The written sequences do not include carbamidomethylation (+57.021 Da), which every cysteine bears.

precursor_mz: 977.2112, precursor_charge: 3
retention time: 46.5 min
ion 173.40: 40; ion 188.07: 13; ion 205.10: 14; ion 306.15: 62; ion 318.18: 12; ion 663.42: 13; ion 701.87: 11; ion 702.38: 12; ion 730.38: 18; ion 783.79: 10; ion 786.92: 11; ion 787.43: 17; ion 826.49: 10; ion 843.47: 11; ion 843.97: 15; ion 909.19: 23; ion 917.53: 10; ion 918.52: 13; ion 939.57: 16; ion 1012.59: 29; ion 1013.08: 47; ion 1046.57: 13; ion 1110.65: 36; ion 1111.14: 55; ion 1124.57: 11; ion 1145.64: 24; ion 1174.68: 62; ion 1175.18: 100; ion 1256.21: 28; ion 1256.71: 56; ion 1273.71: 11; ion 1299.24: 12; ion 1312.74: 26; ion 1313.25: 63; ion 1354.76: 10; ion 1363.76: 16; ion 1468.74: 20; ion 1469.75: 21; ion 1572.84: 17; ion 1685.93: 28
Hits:
#1 ASPIQVHALEVQEGLLKPLPVQYLTW (secure)
Chemical formula: C138H217N33O37 | Mass error: +0.2 ppm | Explained intensity: 76% | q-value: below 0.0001 | Protein: Dipeptide transport system permease protein DppB (dppB1, A0A0D8FY02) | Position in protein: 43-68 | Organism: Ferrimicrobium acidiphilum | Observed mass: 2928.612 Da | Order not fixed by the main ion series: A1-L9, Q12-E13, K17-L19, P20-V21
Fragment ions:
  1175.18 b22++ isotope
  1313.25 b24++ isotope
  1174.68 b22++
  306.15 y2
  1256.71 b23++ isotope
  1111.14 b21++ isotope
  1013.08 b19++ isotope
  1110.65 b21++
  1012.59 b19++
  1685.93 b16
  1256.21 b23++
  1312.74 b24++
  1145.64 b11
  730.38 b14++
  1572.84 b15
  787.43 b15++ isotope
  843.97 b16++ isotope
  205.10 y1
  1046.57 b10
  702.38 b13++ isotope
  786.92 b15++
  701.87 b13++
  843.47 b16++
  917.53 b9
  1354.76 b25-NH3++

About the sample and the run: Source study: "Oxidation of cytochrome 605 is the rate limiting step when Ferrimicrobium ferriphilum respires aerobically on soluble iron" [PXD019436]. The sample analysed here came from Ferrimicrobium acidiphilum DSM 19497. Recorded for this sample: run type: fraction series; strain: DSM 19497; material: cells; fraction: basic reverse phase fraction 05. The sample was digested using trypsin. Note that the data were acquired on Orbitrap Fusion with HCD fragmentation.